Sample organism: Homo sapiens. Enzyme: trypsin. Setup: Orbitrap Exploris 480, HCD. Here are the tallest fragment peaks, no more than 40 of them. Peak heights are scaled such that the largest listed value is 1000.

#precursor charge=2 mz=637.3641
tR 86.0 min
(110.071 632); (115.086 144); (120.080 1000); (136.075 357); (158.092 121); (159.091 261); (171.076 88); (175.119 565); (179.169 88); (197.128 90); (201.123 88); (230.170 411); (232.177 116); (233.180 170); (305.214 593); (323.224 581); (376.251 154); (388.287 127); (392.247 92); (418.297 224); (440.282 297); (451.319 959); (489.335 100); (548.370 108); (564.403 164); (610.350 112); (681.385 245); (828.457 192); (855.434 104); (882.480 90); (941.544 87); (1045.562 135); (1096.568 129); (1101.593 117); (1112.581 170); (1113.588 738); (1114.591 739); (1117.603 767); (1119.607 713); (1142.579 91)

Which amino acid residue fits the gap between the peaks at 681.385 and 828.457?
Gap: 147.072 | Match: phenylalanine (F) | Residue mass: 147.068

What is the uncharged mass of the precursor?
Evaluating 2 × (m/z − 1.00728) gives 1272.714 Da.

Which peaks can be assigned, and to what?
120.080: F immonium
158.092: y1-NH3
175.119: y1
305.214: tag ion
392.247: b1
610.350: b3
681.385: b4
828.457: b5
882.480: y8
941.544: b6

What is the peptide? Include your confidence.
[+304.2071]-SFAAFLASR
Reliability: 0.99

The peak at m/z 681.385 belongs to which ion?
m/z 681.385 = b4; the first 4 residues (SFAA), charge 1+.

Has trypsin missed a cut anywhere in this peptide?
Missed sites: 0.

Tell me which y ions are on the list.
y1 and y8.

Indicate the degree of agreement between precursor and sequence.
Calculated m/z 637.3648 implies an error of -1.1 ppm.